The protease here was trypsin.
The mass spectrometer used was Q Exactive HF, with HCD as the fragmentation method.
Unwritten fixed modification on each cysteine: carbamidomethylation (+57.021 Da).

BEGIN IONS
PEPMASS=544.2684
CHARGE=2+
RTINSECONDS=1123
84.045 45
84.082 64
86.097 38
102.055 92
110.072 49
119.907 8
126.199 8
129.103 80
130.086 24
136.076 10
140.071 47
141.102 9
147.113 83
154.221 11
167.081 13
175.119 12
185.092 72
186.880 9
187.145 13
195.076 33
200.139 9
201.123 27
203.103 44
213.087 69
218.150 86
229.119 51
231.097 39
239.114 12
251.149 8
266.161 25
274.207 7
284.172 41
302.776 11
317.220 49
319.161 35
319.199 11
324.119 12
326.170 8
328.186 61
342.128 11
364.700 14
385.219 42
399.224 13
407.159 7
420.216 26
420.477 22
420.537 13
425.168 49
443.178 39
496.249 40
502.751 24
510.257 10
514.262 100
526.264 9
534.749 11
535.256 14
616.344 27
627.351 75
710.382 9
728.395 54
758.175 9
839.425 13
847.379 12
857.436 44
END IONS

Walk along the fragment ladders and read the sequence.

The precursor ion at m/z 544.2684 carries charge 2+, so its neutral mass is 1086.522 Da.

From a start of water plus a proton (19.018), the y ions read from the C-terminal end:
y1 147.113: +128.095 = K
y2 284.172: +137.059 = H
y3 385.219: +101.047 = T
y4 514.262: +129.043 = E
y5 627.351: +113.089 = L/I
y6 728.395: +101.044 = T
y7 857.436: +129.041 = E
From the final y ion to the whole peptide (MH+): 230.09 = a gap that may be E + T, or M + V (this step gives no order)

Result: [gap 230.09]ETLETHK, incomplete where a mass is shown. L is written for L/I.

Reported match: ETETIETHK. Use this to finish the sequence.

230.09: ET, 230.090 by calculation
The whole peptide comes to 1086.519 Da, against 1086.522 measured.

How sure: 0.99
Fragment ions:
  514.262 y4
  102.055 a1
  147.113 y1
  129.103 y1-H2O
  627.351 y5
  213.087 b2-H2O
  84.082 K-NH3 immonium
  728.395 y6
  110.072 H immonium
  84.045 E-H2O immonium
  857.436 y7
  203.103 a2
  385.219 y3
  284.172 y2
  496.249 y4-H2O
  231.097 b2
  443.178 b4-H2O
  86.097 L/I immonium
  420.216 y7-H2O^2
  266.161 y2-H2O
  130.086 y1-NH3
  364.700 y6^2
  535.256 p-H2O^2
  839.425 y7-H2O
  239.114 TH internal
  342.128 b3-H2O
  710.382 y6-H2O